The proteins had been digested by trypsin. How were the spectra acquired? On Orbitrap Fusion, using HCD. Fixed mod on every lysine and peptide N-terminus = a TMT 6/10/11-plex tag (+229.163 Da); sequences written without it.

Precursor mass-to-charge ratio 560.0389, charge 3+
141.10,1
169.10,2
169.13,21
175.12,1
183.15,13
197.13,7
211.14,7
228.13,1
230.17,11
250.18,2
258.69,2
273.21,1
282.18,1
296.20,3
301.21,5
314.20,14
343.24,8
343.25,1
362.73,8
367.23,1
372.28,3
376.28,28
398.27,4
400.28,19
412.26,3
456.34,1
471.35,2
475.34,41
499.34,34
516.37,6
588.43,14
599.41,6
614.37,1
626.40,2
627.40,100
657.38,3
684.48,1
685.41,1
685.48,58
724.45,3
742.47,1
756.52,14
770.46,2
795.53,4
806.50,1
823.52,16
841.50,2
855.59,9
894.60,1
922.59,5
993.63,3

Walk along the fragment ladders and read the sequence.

The precursor's neutral mass is 1677.095 Da, given m/z 560.0389 and charge 3+.

Reading from the C-terminal end, the y series starts at water plus a proton (19.018):
y1 376.28: +357.26 = K(+229.16)
y2 475.34: +99.06 = V
y3 588.43: +113.09 = L/I
y4 685.48: +97.05 = P
y5 756.52: +71.04 = A
y6 855.59: +99.07 = V
End of the y ladder to MH+: 822.51 = a gap that this step does not resolve

b fragments, read from the N-terminus, starting with one proton (1.007):
b1 301.21: +300.20 = A with the terminal +229.16
b2 400.28: +99.07 = V
b3 499.34: +99.06 = V
b4 627.40: +128.06 = Q
b5 724.45: +97.05 = P
b6 823.52: +99.07 = V
b7 922.59: +99.07 = V
b8 993.63: +71.04 = A

AVVQPVVAPIVK, calculated mass 1677.096 Da, is the peptide that was matched. The steps do not tell L from I, so the letters chosen there are not shown by the ladders.

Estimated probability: 0.99
Labelled peaks:
b4	627.40
y4	685.48
y2	475.34
b3	499.34
y1	376.28
internal-PV-CO	169.13
b2	400.28
b6	823.52
y5	756.52
y3	588.43
internal-PI-CO	183.15
whole tag	230.17
y6	855.59
y4 2+	343.24
internal-PI	211.14
internal-PV	197.13
a4	599.41
b7	922.59
b1	301.21
a6	795.53
internal-PVV	296.20
b8	993.63
b5	724.45
a2	372.28
internal-AP	169.10
a3	471.35
internal-AP-CO	141.10
b6-NH3	806.50
a7	894.60
a1	273.21
internal-VQ	228.13
internal-API	282.18
internal-PVVA	367.23